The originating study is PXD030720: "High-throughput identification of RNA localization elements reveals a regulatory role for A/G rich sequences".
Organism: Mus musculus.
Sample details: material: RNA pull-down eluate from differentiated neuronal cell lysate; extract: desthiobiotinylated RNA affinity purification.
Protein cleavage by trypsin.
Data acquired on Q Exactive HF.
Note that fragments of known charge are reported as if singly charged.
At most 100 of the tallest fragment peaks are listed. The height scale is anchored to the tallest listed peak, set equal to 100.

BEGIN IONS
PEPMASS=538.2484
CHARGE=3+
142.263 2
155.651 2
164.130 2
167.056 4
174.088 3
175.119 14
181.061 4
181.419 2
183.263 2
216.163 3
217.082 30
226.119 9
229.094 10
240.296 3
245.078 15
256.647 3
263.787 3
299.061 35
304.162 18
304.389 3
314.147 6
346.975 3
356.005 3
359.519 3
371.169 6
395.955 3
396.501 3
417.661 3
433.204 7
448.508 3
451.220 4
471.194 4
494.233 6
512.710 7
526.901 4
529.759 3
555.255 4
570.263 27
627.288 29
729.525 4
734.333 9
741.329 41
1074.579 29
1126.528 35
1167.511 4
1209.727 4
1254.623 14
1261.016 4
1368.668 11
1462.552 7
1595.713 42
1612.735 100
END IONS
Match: DENKLNSANGHEER
Certainty: 99%
Not ruled out: none
PTMs: none
Molecular formula: C63H101N23O27
Calculated mass: 1611.7237 Da
Error: -0.2 ppm
Matched intensity: 60%
Backbone bonds with an ion: 9 of 13
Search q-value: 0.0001
Source protein: RNA-binding protein 39 (Rbm39, Q8VH51)
Species: Mus musculus
Order not fixed by the main ion series: D1-E2, L5-A8
What each peak is:
- 175.119: y1
- 217.082: a2
- 245.078: b2
- 304.162: y2
- 314.147: y5++
- 371.169: y6++
- 433.204: y3
- 555.255: y10-NH3++
- 570.263: y4
- 627.288: y5
- 741.329: y6
- 1126.528: y10
- 1254.623: y11
- 1368.668: y12
- 1612.735: prec